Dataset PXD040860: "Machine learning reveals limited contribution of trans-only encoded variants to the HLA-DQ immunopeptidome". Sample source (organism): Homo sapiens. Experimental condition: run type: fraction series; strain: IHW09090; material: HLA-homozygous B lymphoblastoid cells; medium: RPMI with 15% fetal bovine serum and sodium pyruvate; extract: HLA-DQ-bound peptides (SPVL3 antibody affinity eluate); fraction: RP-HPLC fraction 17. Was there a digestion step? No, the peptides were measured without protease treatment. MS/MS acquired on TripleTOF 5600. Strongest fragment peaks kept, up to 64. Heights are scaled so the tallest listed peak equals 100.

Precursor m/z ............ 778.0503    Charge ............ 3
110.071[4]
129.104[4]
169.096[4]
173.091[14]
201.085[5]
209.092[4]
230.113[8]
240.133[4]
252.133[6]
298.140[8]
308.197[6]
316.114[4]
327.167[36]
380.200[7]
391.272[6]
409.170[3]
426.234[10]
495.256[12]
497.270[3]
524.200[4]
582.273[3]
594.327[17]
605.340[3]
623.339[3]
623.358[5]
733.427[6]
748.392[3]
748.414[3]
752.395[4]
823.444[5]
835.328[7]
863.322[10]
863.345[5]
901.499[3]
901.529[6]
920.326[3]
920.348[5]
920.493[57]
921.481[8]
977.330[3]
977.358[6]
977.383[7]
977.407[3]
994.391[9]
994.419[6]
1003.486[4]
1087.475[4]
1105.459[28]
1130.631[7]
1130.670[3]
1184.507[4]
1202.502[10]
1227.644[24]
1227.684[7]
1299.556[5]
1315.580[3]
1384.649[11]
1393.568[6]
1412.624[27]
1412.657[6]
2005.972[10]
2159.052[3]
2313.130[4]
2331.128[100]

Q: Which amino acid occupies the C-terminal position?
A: G (glycine).

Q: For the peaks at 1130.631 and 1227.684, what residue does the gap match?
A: The gap comes to 97.053. The residue that fits is proline (P), residue mass 97.053.

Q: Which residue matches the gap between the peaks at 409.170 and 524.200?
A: The two peaks differ by 115.030; this matches aspartate (D), residue mass 115.027.

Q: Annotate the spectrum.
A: 173.091: y2 +PG; 230.113: y3 +G; 327.167: y4 +P; 495.256: y6 +PA; 623.358: y7 +K; 752.395: y8 +E; 823.444: y9 +A; 920.493: y10 +P; 1130.631: y12 +PL; 1227.684: y13 +P; 209.092: b2 +[Gln->pyro-Glu]-QP; 409.170: b4 +AE; 524.200: b5 +D; 863.322: b8 +SDH; 920.348: b9 +G; 977.358: b10 +G; 1105.459: b11 +K; 1202.502: b12 +P; 1299.556: b13 +P; 1412.657: b14 +L; 2005.972: b20; 1003.486: b20^2; 605.340: y13-H2O^2; 1184.507: b12-H2O; 252.133: a3; 835.328: a8; 1384.649: a14; 169.096: internal PA; 298.140: internal PAE; 308.197: internal PPL; 316.114: internal AED; 426.234: internal PAEK; 594.327: internal PAEKPA; 110.071: Imm-H

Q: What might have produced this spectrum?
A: [Gln->pyro-Glu]-QPAEDSDHGGKPPLPAEKPAPGPG
Confidence: confident
Could also be: none